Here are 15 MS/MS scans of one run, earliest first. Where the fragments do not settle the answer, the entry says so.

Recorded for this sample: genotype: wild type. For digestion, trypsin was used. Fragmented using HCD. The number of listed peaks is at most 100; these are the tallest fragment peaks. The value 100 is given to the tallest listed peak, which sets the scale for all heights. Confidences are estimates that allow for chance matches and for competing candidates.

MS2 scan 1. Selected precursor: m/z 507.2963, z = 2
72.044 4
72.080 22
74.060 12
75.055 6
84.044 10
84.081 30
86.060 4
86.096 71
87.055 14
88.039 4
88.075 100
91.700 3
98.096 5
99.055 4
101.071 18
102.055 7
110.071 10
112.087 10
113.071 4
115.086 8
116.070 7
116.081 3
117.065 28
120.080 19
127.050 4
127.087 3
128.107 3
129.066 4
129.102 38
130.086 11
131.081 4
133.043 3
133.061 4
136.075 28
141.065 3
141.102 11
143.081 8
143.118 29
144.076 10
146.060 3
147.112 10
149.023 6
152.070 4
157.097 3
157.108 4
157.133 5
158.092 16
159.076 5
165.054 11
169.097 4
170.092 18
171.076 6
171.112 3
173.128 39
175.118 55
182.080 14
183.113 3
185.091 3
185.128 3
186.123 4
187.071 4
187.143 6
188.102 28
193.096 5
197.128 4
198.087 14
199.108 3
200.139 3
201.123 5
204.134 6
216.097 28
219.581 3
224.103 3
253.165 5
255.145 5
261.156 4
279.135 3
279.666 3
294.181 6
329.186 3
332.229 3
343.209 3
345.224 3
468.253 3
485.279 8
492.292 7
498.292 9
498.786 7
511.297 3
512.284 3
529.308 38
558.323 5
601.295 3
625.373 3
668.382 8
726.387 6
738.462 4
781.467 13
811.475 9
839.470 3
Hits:
- [+57.0215]-SALRPSGLR, probability 0.75
- something else, probability 0.25
Neutral mass: 1012.578 Da
Labelled peaks: 86.096 = L/I immonium, 112.087 = R-17 immonium, 117.065 = a1, 157.108 = y1-18, 158.092 = y1-17, 175.118 = y1, 188.102 = a2, 198.087 = b2-18, 216.097 = b2, 343.209 = y6^2, 345.224 = y3, 468.253 = b4-17, 485.279 = b4, 498.292 = parent-18^2, 498.786 = parent-17^2, 511.297 = y5-18, 512.284 = y5-17, 529.308 = y5, 668.382 = y6-17, 726.387 = b7, 781.467 = y7-17, 811.475 = a8, 839.470 = b8

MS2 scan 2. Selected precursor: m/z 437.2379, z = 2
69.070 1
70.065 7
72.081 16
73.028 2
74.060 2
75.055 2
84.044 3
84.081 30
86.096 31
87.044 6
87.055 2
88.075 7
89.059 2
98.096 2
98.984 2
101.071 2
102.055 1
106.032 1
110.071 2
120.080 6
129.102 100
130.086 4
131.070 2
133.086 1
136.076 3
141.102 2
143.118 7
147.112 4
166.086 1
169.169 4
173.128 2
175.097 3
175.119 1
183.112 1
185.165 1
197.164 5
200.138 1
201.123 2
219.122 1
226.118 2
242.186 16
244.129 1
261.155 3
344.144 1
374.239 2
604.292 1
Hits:
- [+57.0215]-VLDDLNK, probability 0.65
- something else, probability 0.35
Neutral mass: 872.461 Da
Labelled peaks: 72.081 = V immonium, 84.081 = K-17 immonium, 86.096 = L/I immonium, 87.055 = N immonium, 129.102 = a1, 130.086 = y1-17, 147.112 = y1, 242.186 = a2, 244.129 = y2-17, 261.155 = y2, 344.144 = int(LDD), 374.239 = y3, 604.292 = y5

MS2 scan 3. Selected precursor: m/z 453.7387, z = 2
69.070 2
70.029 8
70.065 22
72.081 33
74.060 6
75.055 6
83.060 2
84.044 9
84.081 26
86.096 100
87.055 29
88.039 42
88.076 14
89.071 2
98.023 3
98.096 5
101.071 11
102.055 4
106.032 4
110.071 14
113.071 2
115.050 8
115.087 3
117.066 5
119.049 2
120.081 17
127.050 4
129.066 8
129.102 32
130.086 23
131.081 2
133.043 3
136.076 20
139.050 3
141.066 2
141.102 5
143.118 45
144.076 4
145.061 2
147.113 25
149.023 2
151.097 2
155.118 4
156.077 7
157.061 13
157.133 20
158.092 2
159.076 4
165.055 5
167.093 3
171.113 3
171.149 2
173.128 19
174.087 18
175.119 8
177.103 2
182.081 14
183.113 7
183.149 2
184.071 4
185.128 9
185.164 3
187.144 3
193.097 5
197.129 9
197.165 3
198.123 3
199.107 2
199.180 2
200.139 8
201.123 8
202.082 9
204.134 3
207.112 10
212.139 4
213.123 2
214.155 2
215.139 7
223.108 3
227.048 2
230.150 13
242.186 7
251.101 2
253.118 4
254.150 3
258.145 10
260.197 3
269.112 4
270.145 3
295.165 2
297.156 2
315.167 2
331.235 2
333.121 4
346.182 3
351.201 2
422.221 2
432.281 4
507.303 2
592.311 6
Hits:
- NSLC[+57.0215]TAIK, probability 0.90
Modifications: carbamidomethylation on C4 | Neutral mass: 905.463 Da | Residues the ladder does not order: N1-S2
Labelled peaks: 74.060 = T immonium, 84.081 = K-17 immonium, 86.096 = L/I immonium, 87.055 = a1, 129.102 = y1-18, 130.086 = y1-17, 133.043 = C(cam) immonium, 147.113 = y1, 174.087 = a2, 184.071 = b2-18, 202.082 = b2, 242.186 = y2-18, 260.197 = y2, 297.156 = b3-18, 315.167 = b3, 331.235 = y3, 333.121 = int(C[+57.0215]TA), 432.281 = y4, 592.311 = y5

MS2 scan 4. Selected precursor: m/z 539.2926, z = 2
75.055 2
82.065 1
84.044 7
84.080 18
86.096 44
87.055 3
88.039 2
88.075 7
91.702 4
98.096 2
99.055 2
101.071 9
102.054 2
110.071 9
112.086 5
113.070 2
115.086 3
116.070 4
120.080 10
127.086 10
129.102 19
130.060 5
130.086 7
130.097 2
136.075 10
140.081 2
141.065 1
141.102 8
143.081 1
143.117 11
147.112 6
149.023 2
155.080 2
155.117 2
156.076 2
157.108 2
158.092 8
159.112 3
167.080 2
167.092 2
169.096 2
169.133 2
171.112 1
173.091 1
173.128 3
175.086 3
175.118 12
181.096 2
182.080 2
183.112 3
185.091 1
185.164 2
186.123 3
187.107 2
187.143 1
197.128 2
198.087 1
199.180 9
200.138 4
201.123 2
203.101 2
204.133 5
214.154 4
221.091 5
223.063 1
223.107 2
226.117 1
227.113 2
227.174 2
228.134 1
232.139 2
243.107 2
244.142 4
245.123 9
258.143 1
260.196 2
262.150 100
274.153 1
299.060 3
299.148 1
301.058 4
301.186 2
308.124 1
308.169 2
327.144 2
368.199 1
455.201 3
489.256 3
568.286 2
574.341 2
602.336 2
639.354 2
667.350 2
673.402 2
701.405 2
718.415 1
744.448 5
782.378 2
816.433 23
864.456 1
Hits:
- [+57.0215]-RFQLVDSR, probability 0.45
- something else, probability 0.55
Neutral mass: 1076.571 Da
Labelled peaks: 84.044 = Q-17 immonium, 86.096 = L/I immonium, 88.039 = D immonium, 101.071 = Q immonium, 112.086 = R-17 immonium, 120.080 = F immonium, 157.108 = y1-18, 158.092 = y1-17, 175.118 = y1, 244.142 = y2-18, 245.123 = y2-17, 262.150 = y2, 489.256 = b3, 574.341 = a4, 602.336 = b4, 701.405 = b5, 816.433 = b6, 864.456 = y7

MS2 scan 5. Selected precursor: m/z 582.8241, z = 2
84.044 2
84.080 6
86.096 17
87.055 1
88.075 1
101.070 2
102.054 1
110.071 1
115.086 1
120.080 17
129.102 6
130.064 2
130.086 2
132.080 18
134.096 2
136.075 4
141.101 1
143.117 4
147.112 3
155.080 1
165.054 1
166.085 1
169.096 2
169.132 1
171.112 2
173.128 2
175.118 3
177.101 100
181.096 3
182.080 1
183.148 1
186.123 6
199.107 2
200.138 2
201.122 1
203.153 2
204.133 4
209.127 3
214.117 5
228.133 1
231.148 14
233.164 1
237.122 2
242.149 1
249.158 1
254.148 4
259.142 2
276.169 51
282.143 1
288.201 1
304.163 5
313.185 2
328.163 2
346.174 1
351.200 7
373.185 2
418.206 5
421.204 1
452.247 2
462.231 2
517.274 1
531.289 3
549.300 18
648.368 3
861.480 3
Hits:
- [+57.0215]-FVNVVPTFGK, probability 0.75
- something else, probability 0.25
Neutral mass: 1163.634 Da
Labelled peaks: 84.080 = K-17 immonium, 87.055 = N immonium, 120.080 = F immonium, 129.102 = y1-18, 130.086 = y1-17, 147.112 = y1, 171.112 = int(PT-28), 177.101 = a1, 181.096 = int(PT-18), 186.123 = y2-18, 199.107 = int(PT), 204.133 = y2, 214.117 = int(VN), 276.169 = a2, 304.163 = b2, 313.185 = int(VNV), 328.163 = int(PTF-18), 346.174 = int(PTF), 351.200 = y3, 418.206 = b3, 452.247 = y4, 517.274 = b4, 531.289 = y5-18, 549.300 = y5, 648.368 = y6, 861.480 = y8

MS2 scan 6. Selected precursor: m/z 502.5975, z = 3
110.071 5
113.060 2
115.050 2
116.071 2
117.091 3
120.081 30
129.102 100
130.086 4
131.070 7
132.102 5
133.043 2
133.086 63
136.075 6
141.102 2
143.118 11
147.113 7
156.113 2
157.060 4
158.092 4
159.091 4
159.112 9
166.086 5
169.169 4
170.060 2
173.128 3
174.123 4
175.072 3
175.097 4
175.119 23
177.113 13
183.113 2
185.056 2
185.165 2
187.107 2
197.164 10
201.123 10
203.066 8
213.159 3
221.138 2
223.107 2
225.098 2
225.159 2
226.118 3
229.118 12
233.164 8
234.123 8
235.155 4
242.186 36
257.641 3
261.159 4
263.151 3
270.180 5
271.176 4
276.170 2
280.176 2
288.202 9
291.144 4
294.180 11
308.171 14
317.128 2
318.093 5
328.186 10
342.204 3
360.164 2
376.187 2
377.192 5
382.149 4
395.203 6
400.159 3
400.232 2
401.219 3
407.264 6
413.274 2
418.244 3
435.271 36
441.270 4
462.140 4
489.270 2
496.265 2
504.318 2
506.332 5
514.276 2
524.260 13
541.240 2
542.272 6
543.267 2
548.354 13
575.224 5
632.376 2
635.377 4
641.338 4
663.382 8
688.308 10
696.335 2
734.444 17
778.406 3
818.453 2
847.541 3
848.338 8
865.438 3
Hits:
- [+57.0215]-LHSFVSDDIFLR, probability 0.65
- LH[+57.0215]SFVSDDIFLR, probability 0.10
- something else, probability 0.25
Neutral mass: 1504.771 Da
Labelled peaks (first sequence): 110.071 = H immonium, 120.081 = F immonium, 143.118 = a1, 158.092 = y1-17, 175.119 = y1, 271.176 = y2-17, 280.176 = a2, 288.202 = y2, 308.171 = b2, 318.093 = int(SDD), 376.187 = int(DIF), 377.192 = b3-18, 395.203 = b3, 418.244 = y3-17, 435.271 = y3, 489.270 = int(DIFL), 514.276 = a4, 524.260 = b4-18, 542.272 = b4, 548.354 = y4, 641.338 = b5, 663.382 = y5, 778.406 = y6, 865.438 = y7

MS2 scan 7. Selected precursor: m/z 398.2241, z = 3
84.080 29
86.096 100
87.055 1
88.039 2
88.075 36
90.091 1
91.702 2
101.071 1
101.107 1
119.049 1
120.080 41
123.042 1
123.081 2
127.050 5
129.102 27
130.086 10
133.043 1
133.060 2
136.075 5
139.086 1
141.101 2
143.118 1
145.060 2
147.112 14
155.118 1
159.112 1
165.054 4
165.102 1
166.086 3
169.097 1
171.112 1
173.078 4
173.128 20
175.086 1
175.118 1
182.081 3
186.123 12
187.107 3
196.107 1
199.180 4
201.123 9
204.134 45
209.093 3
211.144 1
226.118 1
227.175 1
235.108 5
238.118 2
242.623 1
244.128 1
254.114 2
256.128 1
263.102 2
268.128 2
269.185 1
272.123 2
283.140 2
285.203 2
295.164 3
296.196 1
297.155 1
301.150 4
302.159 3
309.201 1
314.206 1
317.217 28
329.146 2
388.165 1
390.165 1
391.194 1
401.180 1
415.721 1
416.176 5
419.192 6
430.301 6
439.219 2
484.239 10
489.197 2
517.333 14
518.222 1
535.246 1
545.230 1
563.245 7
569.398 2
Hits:
- [+57.0215]-DKDFLSLIGK, probability 0.70
- something else, probability 0.30
Neutral mass: 1191.650 Da
Labelled peaks: 84.080 = K-17 immonium, 86.096 = L/I immonium, 88.039 = D immonium, 101.107 = K immonium, 120.080 = F immonium, 129.102 = y1-18, 130.086 = y1-17, 143.118 = int(IG-28), 145.060 = a1, 147.112 = y1, 159.112 = y3^2, 171.112 = int(IG), 173.128 = int(LS-28), 186.123 = y2-18, 187.107 = y2-17, 199.180 = int(LI-28), 201.123 = int(LS), 204.134 = y2, 227.175 = int(LI), 235.108 = int(DF-28), 244.128 = int(KD), 263.102 = int(DF), 283.140 = b2-18, 296.196 = int(LSL-18), 301.150 = b2, 314.206 = int(LSL), 317.217 = y3, 391.194 = int(KDF), 416.176 = b3, 430.301 = y4, 517.333 = y5, 535.246 = a4, 545.230 = b4-18, 563.245 = b4

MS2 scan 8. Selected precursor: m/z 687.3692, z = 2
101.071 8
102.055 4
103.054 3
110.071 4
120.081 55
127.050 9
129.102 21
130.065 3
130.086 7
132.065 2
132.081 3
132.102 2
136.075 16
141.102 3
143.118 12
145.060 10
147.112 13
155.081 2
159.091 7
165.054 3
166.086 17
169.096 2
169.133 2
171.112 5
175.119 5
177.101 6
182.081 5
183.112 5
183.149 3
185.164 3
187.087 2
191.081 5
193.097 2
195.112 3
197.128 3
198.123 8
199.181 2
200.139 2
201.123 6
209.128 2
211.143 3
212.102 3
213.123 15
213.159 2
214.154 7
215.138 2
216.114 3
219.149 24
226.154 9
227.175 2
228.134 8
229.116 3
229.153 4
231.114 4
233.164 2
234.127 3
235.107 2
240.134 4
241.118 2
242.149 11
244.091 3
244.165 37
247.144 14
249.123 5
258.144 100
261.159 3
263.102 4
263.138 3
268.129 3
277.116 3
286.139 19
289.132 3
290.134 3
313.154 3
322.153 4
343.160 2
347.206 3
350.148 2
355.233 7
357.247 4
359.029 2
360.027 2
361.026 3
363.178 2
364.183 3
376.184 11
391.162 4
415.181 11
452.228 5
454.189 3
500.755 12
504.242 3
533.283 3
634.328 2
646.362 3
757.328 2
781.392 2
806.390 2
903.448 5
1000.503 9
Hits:
- [+57.0215]-DIEVQDFLIPK, probability 0.55
- something else, probability 0.45
Neutral mass: 1372.724 Da
Labelled peaks: 101.071 = Q immonium, 102.055 = E immonium, 120.081 = F immonium, 129.102 = y1-18, 130.086 = y1-17, 145.060 = a1, 147.112 = y1, 226.154 = y2-18, 244.165 = y2, 258.144 = a2, 268.129 = b2-18, 286.139 = b2, 343.160 = int(VQD), 357.247 = y3, 376.184 = int(DFL), 391.162 = int(QDF), 415.181 = b3, 504.242 = int(QDFL), 757.328 = b6

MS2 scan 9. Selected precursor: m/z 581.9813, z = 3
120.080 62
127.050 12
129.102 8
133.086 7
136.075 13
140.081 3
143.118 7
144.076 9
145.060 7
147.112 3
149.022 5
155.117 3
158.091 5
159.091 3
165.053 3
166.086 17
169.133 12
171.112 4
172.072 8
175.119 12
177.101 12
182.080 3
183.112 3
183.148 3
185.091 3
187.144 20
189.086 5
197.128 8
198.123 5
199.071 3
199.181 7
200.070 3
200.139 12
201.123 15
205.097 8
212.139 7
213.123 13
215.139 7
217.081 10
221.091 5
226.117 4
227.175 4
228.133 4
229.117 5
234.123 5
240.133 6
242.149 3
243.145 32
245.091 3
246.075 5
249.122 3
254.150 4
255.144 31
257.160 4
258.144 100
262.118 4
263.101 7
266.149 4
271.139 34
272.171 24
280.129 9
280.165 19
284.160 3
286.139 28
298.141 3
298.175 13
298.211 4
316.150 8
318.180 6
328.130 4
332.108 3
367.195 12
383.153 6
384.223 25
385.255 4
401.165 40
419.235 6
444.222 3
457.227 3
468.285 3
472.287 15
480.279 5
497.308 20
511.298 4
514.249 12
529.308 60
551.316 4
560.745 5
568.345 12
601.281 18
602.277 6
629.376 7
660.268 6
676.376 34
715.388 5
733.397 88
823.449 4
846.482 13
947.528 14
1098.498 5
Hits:
- [+57.0215]-DIDLSPVTIGFGSIPR, probability 0.70
- something else, probability 0.30
Neutral mass: 1742.922 Da
Labelled peaks: 120.080 = F immonium, 143.118 = int(IG-28), 145.060 = a1, 158.091 = y1-17, 169.133 = int(PV-28), 171.112 = int(IG), 175.119 = y1, 177.101 = int(GF-28), 183.112 = int(LS-18), 185.091 = int(SP), 187.144 = int(TI-28), 197.128 = int(PV), 201.123 = int(LS), 205.097 = int(GF), 215.139 = int(TI), 228.133 = y4-17^2, 229.117 = int(ID), 255.144 = y2-17, 258.144 = a2, 262.118 = int(GFG), 266.149 = int(SPV-18), 272.171 = y2, 280.165 = int(LSP-18), 284.160 = int(SPV), 286.139 = b2, 298.141 = int(DLS-18), 298.175 = int(LSP), 316.150 = int(DLS), 318.180 = int(IGF), 383.153 = b3-18, 385.255 = y3, 401.165 = b3, 472.287 = y4, 511.298 = y5-18, 514.249 = b4, 529.308 = y5, 601.281 = b5, 676.376 = y6, 715.388 = y7-18, 733.397 = y7, 846.482 = y8, 947.528 = y9

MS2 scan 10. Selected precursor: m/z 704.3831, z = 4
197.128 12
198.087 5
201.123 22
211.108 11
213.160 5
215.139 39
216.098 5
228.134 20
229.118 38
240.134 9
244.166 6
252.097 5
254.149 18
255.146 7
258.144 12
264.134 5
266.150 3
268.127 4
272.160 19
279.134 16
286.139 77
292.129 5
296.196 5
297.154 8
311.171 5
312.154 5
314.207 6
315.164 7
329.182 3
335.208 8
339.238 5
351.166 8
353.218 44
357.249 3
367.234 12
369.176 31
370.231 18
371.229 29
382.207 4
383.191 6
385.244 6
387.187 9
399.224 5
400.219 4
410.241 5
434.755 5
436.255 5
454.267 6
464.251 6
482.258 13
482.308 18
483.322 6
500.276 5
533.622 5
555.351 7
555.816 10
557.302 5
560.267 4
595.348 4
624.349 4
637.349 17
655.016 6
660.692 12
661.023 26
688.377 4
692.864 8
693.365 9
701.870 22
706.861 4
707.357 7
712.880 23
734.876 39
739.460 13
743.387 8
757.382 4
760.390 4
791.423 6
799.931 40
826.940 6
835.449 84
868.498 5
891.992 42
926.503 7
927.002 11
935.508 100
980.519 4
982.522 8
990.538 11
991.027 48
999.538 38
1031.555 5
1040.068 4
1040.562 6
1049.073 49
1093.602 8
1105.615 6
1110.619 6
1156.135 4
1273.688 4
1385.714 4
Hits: no reliable match
Neutral mass: 2813.503 Da

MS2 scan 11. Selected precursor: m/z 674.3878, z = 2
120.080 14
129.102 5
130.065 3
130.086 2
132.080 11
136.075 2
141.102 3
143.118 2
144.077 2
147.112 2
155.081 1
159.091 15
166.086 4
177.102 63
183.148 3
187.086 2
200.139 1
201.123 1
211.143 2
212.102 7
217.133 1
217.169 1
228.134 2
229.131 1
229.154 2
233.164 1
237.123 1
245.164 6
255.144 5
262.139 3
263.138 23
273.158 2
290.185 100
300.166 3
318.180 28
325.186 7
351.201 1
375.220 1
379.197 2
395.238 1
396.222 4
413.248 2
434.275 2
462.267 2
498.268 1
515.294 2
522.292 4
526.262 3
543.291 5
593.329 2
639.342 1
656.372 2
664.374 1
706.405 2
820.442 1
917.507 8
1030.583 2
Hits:
- [+57.0215]-FLIPNLAFIDK, probability 0.70
- something else, probability 0.30
Neutral mass: 1346.761 Da
Labelled peaks: 120.080 = F immonium, 129.102 = y1-18, 130.086 = y1-17, 147.112 = y1, 177.102 = a1, 183.148 = int(IP-28), 200.139 = int(NL-28), 211.143 = int(IP), 212.102 = int(PN), 228.134 = int(NL), 262.139 = y2, 290.185 = a2, 300.166 = b2-18, 318.180 = b2, 325.186 = int(IPN), 375.220 = y3, 396.222 = int(PNLA), 413.248 = b3-18, 522.292 = y4, 543.291 = int(PNLAF), 593.329 = y5, 656.372 = int(PNLAFI), 706.405 = y6, 820.442 = y7, 917.507 = y8, 1030.583 = y9

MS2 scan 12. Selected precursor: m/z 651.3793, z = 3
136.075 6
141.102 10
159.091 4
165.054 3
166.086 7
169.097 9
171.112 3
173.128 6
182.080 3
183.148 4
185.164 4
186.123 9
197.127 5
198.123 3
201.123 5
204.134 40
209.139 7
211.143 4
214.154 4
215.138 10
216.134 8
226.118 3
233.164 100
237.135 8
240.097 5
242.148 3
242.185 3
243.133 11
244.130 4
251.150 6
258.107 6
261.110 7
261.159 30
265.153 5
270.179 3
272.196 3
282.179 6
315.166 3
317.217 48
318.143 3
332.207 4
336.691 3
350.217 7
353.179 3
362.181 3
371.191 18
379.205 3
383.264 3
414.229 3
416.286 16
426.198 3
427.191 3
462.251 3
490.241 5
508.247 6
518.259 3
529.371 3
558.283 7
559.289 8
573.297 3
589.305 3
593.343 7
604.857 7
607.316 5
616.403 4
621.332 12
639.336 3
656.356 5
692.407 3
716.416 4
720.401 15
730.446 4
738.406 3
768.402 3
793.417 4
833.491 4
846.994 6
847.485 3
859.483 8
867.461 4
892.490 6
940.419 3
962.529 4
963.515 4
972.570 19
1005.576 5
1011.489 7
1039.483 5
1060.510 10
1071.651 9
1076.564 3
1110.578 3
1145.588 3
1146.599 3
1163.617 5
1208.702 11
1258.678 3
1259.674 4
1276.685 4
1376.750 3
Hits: unassigned
Neutral mass: 1951.116 Da

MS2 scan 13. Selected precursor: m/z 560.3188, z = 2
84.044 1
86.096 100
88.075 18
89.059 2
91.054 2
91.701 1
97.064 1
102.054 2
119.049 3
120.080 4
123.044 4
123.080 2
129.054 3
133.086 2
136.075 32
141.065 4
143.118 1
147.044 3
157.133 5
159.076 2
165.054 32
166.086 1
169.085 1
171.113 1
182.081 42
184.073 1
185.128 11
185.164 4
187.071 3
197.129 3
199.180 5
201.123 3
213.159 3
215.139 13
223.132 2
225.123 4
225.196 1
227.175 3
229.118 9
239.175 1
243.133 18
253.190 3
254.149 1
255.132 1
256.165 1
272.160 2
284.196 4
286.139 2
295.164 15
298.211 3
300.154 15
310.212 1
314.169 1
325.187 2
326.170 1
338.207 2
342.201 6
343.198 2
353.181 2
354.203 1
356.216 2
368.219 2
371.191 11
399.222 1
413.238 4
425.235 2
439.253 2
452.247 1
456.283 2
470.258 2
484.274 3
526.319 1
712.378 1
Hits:
- ADIALVELLY, probability 0.99
Modifications: none | Neutral mass: 1118.623 Da | Residues the ladder does not order: A1-D2, V6-E7
Labelled peaks: 84.044 = E-18 immonium, 86.096 = L/I immonium, 102.054 = E immonium, 136.075 = Y immonium, 157.133 = int(IA-28), 159.076 = a2, 182.081 = y1, 185.128 = int(IA), 185.164 = int(LV-28), 187.071 = b2, 199.180 = int(LL-28), 201.123 = int(DI-28), 213.159 = int(LV), 215.139 = int(EL-28), 225.123 = int(EL-18), 227.175 = int(LL), 229.118 = int(DI), 243.133 = int(EL), 272.160 = a3, 284.196 = int(ALV), 295.164 = y2, 298.211 = int(IAL), 300.154 = b3, 338.207 = int(ELL-18), 342.201 = int(LVE), 343.198 = a4, 353.181 = b4-18, 356.216 = int(ELL), 371.191 = b4, 413.238 = int(DIAL), 456.283 = a5, 484.274 = b5, 712.378 = b7

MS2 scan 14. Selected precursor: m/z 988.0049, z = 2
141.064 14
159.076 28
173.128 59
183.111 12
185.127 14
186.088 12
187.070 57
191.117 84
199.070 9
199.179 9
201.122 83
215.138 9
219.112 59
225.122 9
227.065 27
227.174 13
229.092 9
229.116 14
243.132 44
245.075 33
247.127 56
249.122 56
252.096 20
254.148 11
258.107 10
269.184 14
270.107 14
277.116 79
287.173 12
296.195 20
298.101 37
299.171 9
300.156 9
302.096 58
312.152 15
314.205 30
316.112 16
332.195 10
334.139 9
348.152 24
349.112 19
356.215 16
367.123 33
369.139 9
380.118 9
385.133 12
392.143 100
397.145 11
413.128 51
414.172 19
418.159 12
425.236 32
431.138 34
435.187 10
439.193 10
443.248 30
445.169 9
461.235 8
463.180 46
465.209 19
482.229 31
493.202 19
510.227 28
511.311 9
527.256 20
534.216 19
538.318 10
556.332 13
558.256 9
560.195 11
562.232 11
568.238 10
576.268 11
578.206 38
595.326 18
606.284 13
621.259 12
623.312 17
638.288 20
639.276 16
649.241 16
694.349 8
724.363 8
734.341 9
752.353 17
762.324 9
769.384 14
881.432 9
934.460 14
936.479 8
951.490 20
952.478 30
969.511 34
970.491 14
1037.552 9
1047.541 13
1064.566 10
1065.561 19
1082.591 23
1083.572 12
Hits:
- SLLELGGNNAIIAFEDADL, probability 0.90
Modifications: none | Neutral mass: 1973.995 Da | Residues the ladder does not order: S1-L2, G6-I11, I12-F14, E15-A17, D18-L19
Labelled peaks: 173.128 = a2, 183.111 = b2-18, 201.122 = b2, 229.092 = int(GGN), 229.116 = y2-18, 247.127 = y2, 296.195 = b3-18, 298.101 = int(EDA-18), 299.171 = int(NAI), 300.156 = y3-18, 302.096 = int(DAD), 314.205 = b3, 316.112 = int(EDA), 332.195 = int(IAF), 348.152 = int(AFE), 356.215 = int(LLE), 392.143 = int(FED), 425.236 = b4-18, 431.138 = int(EDAD), 443.248 = b4, 461.235 = int(IAFE), 463.180 = int(AFED), 538.318 = b5-18, 556.332 = b5, 562.232 = y5, 762.324 = y7-18, 881.432 = b9-17, 951.490 = b10-18, 952.478 = b10-17, 1064.566 = b11-18, 1065.561 = b11-17, 1082.591 = b11

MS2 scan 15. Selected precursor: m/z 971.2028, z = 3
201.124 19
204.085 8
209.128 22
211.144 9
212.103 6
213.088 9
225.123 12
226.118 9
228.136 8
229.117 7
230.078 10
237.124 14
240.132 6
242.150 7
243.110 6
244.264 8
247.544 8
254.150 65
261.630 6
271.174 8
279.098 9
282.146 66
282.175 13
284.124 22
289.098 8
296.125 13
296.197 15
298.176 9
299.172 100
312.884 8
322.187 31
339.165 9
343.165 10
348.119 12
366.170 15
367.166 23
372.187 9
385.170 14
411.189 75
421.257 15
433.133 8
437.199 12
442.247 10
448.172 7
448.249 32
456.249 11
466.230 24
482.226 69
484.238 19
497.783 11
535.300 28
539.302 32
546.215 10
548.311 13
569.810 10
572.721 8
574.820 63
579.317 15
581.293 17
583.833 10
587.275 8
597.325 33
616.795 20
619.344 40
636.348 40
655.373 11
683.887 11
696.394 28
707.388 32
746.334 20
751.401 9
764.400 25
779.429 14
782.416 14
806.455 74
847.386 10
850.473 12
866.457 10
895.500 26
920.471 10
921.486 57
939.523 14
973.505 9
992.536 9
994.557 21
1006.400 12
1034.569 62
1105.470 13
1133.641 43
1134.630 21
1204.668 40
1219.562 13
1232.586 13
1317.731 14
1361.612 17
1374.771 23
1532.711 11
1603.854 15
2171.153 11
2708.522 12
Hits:
- [+57.0215]-IQPGETVLVTAAAGATGLAVIDVATNVFR, probability 0.30
- IQPGE[+57.0215]TVLVTAAAGATGLAVIDVATNVFR, probability 0.05
- something else, probability 0.65
Neutral mass: 2910.587 Da
Labelled peaks (first sequence): 242.150 = int(GLA), 271.174 = a2, 282.146 = b2-17, 284.124 = int(PGE), 299.172 = b2, 322.187 = y2, 385.170 = int(PGET), 421.257 = y3, 484.238 = int(PGETV), 535.300 = y4, 597.325 = int(PGETVL), 636.348 = y5, 707.388 = y6, 764.400 = b7-18, 782.416 = b7, 806.455 = y7, 895.500 = b8, 921.486 = y8, 994.557 = b9, 1034.569 = y9, 1133.641 = y10, 1204.668 = y11, 1317.731 = y12, 1374.771 = y13, 1603.854 = y16